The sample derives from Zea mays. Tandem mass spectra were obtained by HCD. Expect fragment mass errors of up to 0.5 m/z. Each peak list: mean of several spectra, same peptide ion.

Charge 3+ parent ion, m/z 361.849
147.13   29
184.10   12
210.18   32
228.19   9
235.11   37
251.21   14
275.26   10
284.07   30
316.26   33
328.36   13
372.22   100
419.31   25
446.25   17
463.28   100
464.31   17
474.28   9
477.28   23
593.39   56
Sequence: THDHIFASR, 60%
Matched peaks: 593.39 y5, 446.25 b8-H2O++, 251.21 b6+++, 328.36 y8+++